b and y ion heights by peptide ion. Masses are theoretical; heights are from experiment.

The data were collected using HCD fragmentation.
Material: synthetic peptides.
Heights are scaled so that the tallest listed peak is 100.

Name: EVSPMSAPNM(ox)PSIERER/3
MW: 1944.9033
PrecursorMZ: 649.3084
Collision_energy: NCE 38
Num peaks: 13
175.119 76 y1
229.118 30 b2
304.162 5 y2
443.741 20 y7^2
460.263 18 y3
574.280 5 y9^2
622.806 68 y10^2
658.325 29 y11^2
701.841 100 y12^2
767.361 60 y13^2
815.887 28 y14^2
859.403 18 y15^2
886.474 26 y7

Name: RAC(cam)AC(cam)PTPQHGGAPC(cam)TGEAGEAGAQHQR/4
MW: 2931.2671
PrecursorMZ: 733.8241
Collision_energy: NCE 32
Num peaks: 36
175.119 16 y1
303.178 24 y2
348.680 22 y6^2
384.199 36 y7^2
409.176 17 b7^2
440.236 21 y3
477.231 30 y9^2
512.750 21 y10^2
568.295 14 y4
590.261 21 b10^2
605.782 11 y12^2
618.772 14 b11^2
619.244 18 b5
630.947 22 y19^3
639.332 17 y5
682.801 100 b13^2
696.354 80 y6
705.984 15 y21^3
716.297 16 b6
767.391 68 y7
784.847 40 y15^2
811.343 44 b15^2
817.344 35 b7
861.867 26 b16^2
877.373 32 b26^3
877.387 32 y18^2
890.377 43 b17^2
896.433 23 y8
945.917 23 y19^2
953.455 71 y9
954.899 56 b18^2
1018.928 16 b20^2
1024.492 41 y10
1042.456 23 b9
1058.472 10 y21^2
1083.449 25 b21^2

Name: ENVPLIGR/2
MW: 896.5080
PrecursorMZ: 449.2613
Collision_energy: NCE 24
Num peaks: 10
175.119 15 y1
232.140 10 y2
244.093 39 b2
278.184 34 y5^2
327.719 4 y6^2
343.161 9 b3
345.224 10 y3
458.309 8 y4
555.361 100 y5
654.430 6 y6

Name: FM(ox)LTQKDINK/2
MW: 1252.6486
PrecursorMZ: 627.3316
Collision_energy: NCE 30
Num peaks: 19
147.113 31 y1
261.156 41 y2
295.111 87 b2
374.240 33 y3
408.195 16 b3
423.738 2 y7^2
440.715 3 b7^2
480.280 17 y8^2
489.267 18 y4
509.243 7 b4
553.797 31 y9^2
617.362 21 y5
637.301 2 b5
745.420 27 y6
846.468 70 y7
880.423 27 b7
959.552 100 y8
993.507 21 b8
1107.550 13 b9

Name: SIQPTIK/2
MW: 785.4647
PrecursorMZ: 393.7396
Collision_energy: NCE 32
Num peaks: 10
147.113 64 y1
201.123 57 b2
229.652 1 y4^2
260.197 56 y2
329.182 7 b3
350.224 4 y6^2
361.245 49 y3
458.297 100 y4
586.356 19 y5
699.440 2 y6

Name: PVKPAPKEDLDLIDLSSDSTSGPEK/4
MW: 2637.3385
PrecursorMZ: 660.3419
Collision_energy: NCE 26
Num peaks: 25
147.113 10 y1
197.128 11 b2
325.223 11 b3
373.208 5 y3
430.230 11 y4
435.247 7 b12^3
472.941 3 b13^3
493.313 5 b5
497.720 6 y10^2
511.284 30 b14^3
517.262 14 y5
554.262 3 y11^2
577.989 14 b16^3
595.824 23 b11^2
618.309 20 y6
652.366 66 b12^2
705.341 22 y7
708.035 7 b20^3
708.909 17 b13^2
766.422 100 b14^2
820.368 31 y8
822.964 19 b15^2
907.400 35 y9
994.432 30 y10
1222.543 8 y12

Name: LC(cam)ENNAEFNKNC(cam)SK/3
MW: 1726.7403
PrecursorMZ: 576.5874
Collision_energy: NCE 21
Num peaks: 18
147.113 1 y1
274.122 26 b2
403.165 2 b3
449.216 3 y7^2
508.218 2 y4
513.737 1 y8^2
517.208 1 b4
549.256 2 y9^2
606.277 3 y10^2
631.250 1 b5
636.313 1 y5
663.299 13 y11^2
727.820 100 y12^2
750.356 5 y6
807.835 50 y13^2
831.330 1 b7
897.425 2 y7
1026.467 1 y8

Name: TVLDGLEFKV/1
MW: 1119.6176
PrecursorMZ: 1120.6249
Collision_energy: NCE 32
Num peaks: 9
201.123 89 b2
246.181 100 y2
393.250 73 y3
486.256 71 b5
522.292 51 y4
599.340 48 b6
692.398 70 y6
728.383 54 b7
807.425 34 y7

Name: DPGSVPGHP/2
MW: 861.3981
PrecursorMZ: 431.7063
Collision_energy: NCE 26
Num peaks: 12
116.071 100 y1
213.087 15 b2
253.130 15 y2
270.108 15 b3
357.140 17 b4
374.193 43 y8^2
407.204 96 y4
456.209 14 b5
506.272 29 y5
593.304 14 y6
650.326 42 y7
747.378 16 y8